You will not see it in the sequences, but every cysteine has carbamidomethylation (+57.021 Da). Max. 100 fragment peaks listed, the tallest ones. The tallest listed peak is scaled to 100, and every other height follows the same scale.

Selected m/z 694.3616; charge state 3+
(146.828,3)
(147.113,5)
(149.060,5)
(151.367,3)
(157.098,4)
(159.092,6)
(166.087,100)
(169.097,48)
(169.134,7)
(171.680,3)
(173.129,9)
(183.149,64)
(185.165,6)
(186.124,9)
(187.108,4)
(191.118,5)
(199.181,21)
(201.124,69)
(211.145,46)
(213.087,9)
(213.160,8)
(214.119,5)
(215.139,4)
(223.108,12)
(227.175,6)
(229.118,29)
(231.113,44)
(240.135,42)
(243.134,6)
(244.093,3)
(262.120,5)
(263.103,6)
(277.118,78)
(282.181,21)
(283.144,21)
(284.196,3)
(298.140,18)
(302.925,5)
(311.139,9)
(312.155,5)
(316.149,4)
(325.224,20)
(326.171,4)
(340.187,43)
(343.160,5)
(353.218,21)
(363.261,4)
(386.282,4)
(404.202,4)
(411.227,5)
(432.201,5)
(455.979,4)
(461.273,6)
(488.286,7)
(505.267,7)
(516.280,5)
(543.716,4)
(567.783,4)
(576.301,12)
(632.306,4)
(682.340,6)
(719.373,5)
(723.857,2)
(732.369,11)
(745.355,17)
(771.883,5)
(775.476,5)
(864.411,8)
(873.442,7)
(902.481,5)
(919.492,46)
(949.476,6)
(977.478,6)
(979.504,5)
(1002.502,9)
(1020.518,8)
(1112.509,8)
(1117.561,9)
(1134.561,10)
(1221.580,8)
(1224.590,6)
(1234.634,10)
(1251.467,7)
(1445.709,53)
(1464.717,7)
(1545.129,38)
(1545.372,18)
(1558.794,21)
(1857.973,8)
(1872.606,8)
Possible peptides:
* APALYNDKFNVETLPLEF (99%)
Modifications: none; Molecular formula: C98H145N21O29; Monoisotopic mass: 2080.0517 Da; Explained intensity: 42%; Cleavages seen: 11 of 17; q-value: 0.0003; Source protein: DUF2846 domain-containing protein (FUT82_07675, A0A0B7GV89); Measured neutral mass: 2080.063 Da; Residues whose order the peaks leave open: A1-P2, N6-D7, V11-T13, P15-E17
Ion assignments:
y1: 166.087
b2: 169.097
b3: 240.135
y2-H2O: 277.118
PAL internal: 282.181
a4: 325.224
PLE internal: 340.187
NVE internal: 343.160
b4: 353.218
a5: 488.286
y4: 505.267
b5: 516.280
b10 2+: 567.783
b13-NH3 2+: 723.857
b13 2+: 732.369
b7: 745.355
b8: 873.442
b9-H2O: 1002.502
b9: 1020.518
b10: 1134.561
b13-H2O: 1445.709
b14-H2O: 1558.794

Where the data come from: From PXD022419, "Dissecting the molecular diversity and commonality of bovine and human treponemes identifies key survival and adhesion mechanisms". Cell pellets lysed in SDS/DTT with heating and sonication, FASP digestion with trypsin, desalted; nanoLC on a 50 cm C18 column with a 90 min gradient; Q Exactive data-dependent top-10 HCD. Conditions of this sample: organism: Treponema phagedenis; material: cell pellet. The digest was prepared with trypsin. Source instrument: Q Exactive.